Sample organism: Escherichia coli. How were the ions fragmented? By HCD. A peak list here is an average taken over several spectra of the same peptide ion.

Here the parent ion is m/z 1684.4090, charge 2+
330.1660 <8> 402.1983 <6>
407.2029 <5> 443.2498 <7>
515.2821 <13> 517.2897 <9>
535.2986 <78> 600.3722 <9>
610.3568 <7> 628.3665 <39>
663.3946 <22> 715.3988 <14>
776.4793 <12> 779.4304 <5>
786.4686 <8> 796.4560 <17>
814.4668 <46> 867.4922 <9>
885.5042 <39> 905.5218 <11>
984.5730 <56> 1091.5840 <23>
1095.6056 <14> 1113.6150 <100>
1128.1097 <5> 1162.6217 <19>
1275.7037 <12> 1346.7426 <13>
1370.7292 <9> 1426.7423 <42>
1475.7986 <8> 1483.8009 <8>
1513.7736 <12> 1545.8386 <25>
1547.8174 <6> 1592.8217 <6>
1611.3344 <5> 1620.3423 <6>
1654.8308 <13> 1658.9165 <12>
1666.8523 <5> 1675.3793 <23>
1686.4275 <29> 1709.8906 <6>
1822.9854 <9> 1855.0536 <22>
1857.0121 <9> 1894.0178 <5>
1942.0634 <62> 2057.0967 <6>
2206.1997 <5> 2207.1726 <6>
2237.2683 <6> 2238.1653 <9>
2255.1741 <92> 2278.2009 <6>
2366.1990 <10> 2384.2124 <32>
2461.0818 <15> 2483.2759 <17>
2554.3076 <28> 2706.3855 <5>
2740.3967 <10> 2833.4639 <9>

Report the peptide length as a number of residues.
It has 33 residues.

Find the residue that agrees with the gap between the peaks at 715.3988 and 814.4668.
The peaks are 99.0680 apart, matching valine (V) with residue mass 99.0684.

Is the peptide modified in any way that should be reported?
None.

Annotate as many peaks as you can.
535.2986 -> y5, 663.3946 -> y6 +K, 776.4793 -> y7 +I, 905.5218 -> y8 +E, 1091.5840 -> y10 +GE, 1162.6217 -> y11 +A, 1275.7037 -> y12 +L, 1346.7426 -> y13 +A, 1545.8386 -> y15 +AQ, 1658.9165 -> y16 +I, 1855.0536 -> y18 +PV, 1942.0634 -> y19 +S, 2057.0967 -> y20 +D, 1128.1097 -> y22^2+ +PT, 1370.7292 -> y27^2+, 1483.8009 -> y29^2+ +LI, 402.1983 -> b4, 515.2821 -> b5 +L, 628.3665 -> b6 +I, 715.3988 -> b7 +S, 814.4668 -> b8 +V, 885.5042 -> b9 +A, 984.5730 -> b10 +V, 1113.6150 -> b11 +E, 1426.7423 -> b14 +PTD, 1513.7736 -> b15 +S, 1709.8906 -> b17 +PV, 1822.9854 -> b18 +I, 1894.0178 -> b19 +A, 2206.1997 -> b22 +QAL, 2238.1653 -> y22-NH3, 610.3568 -> b6-H2O, 796.4560 -> b8-H2O, 867.4922 -> b9-H2O, 1095.6056 -> b11-H2O, 1592.8217 -> b16-H2O, 600.3722 -> a6, 786.4686 -> a8, 330.1660 -> int TDL, 443.2498 -> int TDLI, 2207.1726 -> b22 isotope

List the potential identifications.
GKTDLISVAVEPTDSPVIAQALAGEEIKPGPHK 0.99